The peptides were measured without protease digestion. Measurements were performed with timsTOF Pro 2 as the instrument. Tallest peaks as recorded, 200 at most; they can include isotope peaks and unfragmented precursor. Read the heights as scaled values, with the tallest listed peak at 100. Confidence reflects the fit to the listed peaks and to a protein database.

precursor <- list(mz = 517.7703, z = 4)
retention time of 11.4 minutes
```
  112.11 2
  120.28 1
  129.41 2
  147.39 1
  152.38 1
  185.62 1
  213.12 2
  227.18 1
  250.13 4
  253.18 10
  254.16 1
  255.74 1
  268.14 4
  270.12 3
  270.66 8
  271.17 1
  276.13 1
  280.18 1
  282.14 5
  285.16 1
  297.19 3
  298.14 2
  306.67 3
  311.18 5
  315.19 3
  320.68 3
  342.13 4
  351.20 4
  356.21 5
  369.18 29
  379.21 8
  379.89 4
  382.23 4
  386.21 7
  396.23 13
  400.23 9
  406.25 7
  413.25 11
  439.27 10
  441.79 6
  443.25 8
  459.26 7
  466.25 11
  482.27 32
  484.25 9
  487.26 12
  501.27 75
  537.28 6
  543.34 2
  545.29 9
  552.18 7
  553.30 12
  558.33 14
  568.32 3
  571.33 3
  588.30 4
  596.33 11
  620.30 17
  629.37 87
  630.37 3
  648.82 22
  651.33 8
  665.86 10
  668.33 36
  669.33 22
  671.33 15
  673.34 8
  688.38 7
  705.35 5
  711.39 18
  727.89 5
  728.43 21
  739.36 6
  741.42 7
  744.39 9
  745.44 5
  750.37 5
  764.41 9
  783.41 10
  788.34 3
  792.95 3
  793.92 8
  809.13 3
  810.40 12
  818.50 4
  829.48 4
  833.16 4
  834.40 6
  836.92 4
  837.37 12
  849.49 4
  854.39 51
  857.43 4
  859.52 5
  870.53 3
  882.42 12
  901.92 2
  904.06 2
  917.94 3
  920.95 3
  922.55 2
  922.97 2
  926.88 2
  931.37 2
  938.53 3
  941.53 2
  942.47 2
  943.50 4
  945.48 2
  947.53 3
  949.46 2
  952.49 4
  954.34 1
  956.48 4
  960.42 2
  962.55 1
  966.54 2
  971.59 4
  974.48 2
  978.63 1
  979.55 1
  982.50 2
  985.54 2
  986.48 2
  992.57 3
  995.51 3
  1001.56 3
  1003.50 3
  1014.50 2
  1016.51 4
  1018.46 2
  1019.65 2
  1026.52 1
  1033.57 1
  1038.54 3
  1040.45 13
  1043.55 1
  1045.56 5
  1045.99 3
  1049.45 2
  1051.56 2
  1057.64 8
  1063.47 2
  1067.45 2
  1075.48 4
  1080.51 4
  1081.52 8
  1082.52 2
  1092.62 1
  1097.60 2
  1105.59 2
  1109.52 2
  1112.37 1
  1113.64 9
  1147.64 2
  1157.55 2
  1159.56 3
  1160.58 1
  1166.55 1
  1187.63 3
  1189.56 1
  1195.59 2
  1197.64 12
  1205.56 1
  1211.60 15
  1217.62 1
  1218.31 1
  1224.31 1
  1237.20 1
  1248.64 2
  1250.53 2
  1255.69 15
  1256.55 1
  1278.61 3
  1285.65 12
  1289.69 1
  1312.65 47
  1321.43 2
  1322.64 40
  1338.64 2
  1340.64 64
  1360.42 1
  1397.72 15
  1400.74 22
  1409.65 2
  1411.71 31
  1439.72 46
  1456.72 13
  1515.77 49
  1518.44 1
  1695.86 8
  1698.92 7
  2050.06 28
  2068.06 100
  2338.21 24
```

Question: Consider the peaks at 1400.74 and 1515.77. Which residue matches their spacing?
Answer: Subtraction gives 115.03, which matches the residue mass of aspartate (D) (115.03).

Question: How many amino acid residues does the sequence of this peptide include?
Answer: The peptide has 19 residues.

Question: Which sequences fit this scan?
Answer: RPDIADADSRAATVKQRPT
Certainty: almost certain

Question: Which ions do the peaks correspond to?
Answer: 501.27 y4+, 629.37 y5+, 315.19 y5++, 728.43 y6+, 829.48 y7+, 1400.74 y13+, 1515.77 y14+, 793.92 y15++, 956.48 y18++, 254.16 b2+, 369.18 b3+, 482.27 b4+, 553.30 b5+, 668.33 b6+, 739.36 b7+, 854.39 b8+, 620.30 b12++, 1340.64 b13+, 1439.72 b14+, 1695.86 b16+, 484.25 y4-NH3+, 306.67 y5-NH3++, 711.39 y6-NH3+, 356.21 y6-NH3++, 406.25 y7-H2O++, 1197.64 y11-NH3+, 1312.65 y12-NH3+, 837.37 b8-NH3+, 1080.51 b10-NH3+, 1322.64 b13-H2O+, 1411.71 a14+, 2068.06 parent+, 285.16 internal-QR, 386.21 internal-SRAA, 400.23 internal-RAAT, 630.37 y5+ 13C, 669.33 b6+ 13C